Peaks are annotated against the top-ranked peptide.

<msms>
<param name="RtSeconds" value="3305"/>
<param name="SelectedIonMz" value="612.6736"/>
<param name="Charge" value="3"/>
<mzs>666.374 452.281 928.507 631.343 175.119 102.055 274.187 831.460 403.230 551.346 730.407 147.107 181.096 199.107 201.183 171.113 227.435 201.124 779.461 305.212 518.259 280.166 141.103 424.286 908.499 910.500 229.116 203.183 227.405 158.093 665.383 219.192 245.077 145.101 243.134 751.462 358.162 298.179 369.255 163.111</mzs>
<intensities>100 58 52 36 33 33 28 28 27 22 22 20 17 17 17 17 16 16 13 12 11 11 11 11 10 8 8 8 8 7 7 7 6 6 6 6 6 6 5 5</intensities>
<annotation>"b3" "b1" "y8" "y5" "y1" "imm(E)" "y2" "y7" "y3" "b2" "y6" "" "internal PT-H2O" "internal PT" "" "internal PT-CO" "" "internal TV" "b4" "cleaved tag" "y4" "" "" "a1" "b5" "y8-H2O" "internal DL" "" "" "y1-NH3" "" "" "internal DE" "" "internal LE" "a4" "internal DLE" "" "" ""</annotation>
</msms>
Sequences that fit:
1. (itraq8)-FVDLEPTVIDEVR, probability 99%
Modifications: an iTRAQ 8-plex tag on the N-terminus | Formula: C76[13C]7H134N19[15N]O26 | Calculated mass: 1834.9983 Da | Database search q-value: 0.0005 | Precursor neutral mass: 1834.999 Da | Termini: one end was not made by the enzyme | Residues the ladder does not order: none

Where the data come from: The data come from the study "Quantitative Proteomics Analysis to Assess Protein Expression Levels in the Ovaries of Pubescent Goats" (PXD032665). The sample material stems from Capra hircus. Conditions of this sample: strain: Anhui white goat; material: ovary; itraq mix: prepubertal and pubertal ovaries. For digestion, trypsin was used. The instrument in this experiment was Q Exactive HF.